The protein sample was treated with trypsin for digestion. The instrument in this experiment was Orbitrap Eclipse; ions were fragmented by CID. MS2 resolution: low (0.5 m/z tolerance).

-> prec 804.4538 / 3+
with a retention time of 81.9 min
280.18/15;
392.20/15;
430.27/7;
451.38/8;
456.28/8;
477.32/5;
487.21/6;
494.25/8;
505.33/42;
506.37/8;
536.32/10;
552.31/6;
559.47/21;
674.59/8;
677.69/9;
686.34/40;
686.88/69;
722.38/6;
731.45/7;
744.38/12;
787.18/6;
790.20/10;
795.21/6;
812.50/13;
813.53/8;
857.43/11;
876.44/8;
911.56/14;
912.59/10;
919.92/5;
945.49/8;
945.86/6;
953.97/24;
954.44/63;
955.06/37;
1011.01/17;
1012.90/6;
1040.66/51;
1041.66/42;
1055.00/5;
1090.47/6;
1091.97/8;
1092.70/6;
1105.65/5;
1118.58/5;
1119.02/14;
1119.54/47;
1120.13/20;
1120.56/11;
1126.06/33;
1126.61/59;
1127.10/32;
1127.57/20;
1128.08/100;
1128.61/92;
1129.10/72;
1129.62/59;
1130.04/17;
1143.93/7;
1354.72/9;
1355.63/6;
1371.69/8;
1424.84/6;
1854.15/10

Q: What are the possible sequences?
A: (+304.21)-SLPPLVEPASELTVDEVRR
Confidence in the match: very high, 99%
Next best: none

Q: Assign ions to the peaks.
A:
280.18 y4++
392.20 b1
430.27 y3
456.28 b6++
477.32 a2
494.25 y8++
505.33 b2
506.37 b2 iso1
677.69 y12-H2O++ or y12-NH3++
686.34 y12++
812.50 b5
813.53 b5 iso1
857.43 y7-NH3 or y15++
911.56 b6
912.59 b6 iso1
954.44 y17++
1011.01 y18++
1040.66 b7
1041.66 b7 iso1
1119.54 b18++
1354.72 y12-NH3
1355.63 y12-NH3 iso1
1371.69 y12
1424.84 b11